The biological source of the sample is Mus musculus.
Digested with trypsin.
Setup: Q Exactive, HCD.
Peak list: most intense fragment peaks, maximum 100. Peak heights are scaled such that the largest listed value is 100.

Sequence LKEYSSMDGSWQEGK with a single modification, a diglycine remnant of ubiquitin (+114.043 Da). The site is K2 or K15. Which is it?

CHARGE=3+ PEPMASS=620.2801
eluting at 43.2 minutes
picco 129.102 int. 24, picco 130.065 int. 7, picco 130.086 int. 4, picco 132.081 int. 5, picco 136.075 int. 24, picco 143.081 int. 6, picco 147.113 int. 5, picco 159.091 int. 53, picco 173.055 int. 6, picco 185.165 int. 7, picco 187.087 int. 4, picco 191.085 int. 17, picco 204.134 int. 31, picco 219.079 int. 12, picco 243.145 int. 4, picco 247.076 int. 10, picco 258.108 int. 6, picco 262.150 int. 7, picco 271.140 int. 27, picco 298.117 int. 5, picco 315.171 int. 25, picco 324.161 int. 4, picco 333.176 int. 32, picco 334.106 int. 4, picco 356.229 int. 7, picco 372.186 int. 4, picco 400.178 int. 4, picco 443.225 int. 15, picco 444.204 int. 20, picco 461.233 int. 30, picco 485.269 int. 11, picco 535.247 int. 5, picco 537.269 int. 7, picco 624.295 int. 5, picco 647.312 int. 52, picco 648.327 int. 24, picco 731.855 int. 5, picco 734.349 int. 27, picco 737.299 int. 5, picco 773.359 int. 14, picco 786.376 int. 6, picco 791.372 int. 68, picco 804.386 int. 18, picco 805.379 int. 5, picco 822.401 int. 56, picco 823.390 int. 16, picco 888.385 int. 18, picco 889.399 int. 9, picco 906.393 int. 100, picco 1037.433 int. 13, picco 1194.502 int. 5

The assignment to K2 agrees with y7 at 791.372, b6 at 822.401 and y8 at 906.393, while the assignment to K15 does not. Result: site K2, LK(gg)EYSSMDGSWQEGK.

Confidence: near certain
Explained peaks: 129.102 (y1-H2O) | 130.086 (y1-NH3) | 136.075 (immonium Y) | 147.113 (y1) | 159.091 (immonium W) | 173.055 (internal DG) | 191.085 (internal SM-CO) | 204.134 (y2) | 219.079 (internal SM) | 247.076 (internal MD) | 258.108 (internal QE) | 315.171 (y3-H2O) | 324.161 (y5^2+) | 333.176 (y3) | 334.106 (internal SMD) | 356.229 (b2) | 372.186 (internal K(gg)E) | 443.225 (y4-H2O) | 444.204 (y4-NH3) | 461.233 (y4) | 485.269 (b3) | 535.247 (internal K(gg)EY) | 647.312 (y5) | 648.327 (b4) | 734.349 (y6) | 773.359 (y7-H2O) | 791.372 (y7) | 804.386 (b6-H2O) | 805.379 (b6-NH3) | 822.401 (b6) | 888.385 (y8-H2O) | 906.393 (y8) | 1037.433 (y9) | 1194.502 (b10-H2O)